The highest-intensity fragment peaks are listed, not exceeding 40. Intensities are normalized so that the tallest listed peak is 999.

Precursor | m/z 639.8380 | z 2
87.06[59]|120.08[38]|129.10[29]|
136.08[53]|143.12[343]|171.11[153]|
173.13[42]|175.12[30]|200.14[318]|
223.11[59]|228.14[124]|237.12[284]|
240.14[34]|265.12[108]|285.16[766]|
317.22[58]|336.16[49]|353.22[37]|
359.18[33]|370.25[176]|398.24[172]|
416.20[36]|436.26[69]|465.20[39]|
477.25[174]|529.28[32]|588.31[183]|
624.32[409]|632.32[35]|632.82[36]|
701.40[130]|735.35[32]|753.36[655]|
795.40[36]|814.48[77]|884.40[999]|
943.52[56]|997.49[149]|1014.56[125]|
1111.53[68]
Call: TYAELIGNIER
Estimated confidence: 99%
Modifications: none; Formula: C56H91N15O19; Calculated monoisotopic mass: 1277.6616 Da; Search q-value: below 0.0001
Ion assignments:
87.06[59] immonium N|120.08[38] ?|129.10[29] ?|
136.08[53] immonium Y|143.12[343] ?|171.11[153] ?|
173.13[42] ?|175.12[30] y1|200.14[318] ?|
223.11[59] ?|228.14[124] ?|237.12[284] a2|
240.14[34] ?|265.12[108] b2|285.16[766] ?|
317.22[58] ?|336.16[49] b3|353.22[37] ?|
359.18[33] ?|370.25[176] ?|398.24[172] ?|
416.20[36] ?|436.26[69] ?|465.20[39] b4|
477.25[174] ?|529.28[32] ?|588.31[183] y5|
624.32[409] ?|632.32[35] ?|632.82[36] ?|
701.40[130] y6|735.35[32] ?|753.36[655] ?|
795.40[36] ?|814.48[77] y7|884.40[999] ?|
943.52[56] y8|997.49[149] ?|1014.56[125] y9|
1111.53[68] ?

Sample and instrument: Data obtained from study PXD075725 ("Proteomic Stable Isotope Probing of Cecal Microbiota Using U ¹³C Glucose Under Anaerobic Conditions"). The sample: organism: mouse cecal microbiota; treatment: 100% U-13C glucose labelling; medium: deoxygenated M9 medium with 0.3 g/L sodium thioglycolate; setting: anaerobic incubation. The protein sample was treated with trypsin for digestion. Instrument used: Orbitrap Fusion Lumos. Fragmentation used: HCD.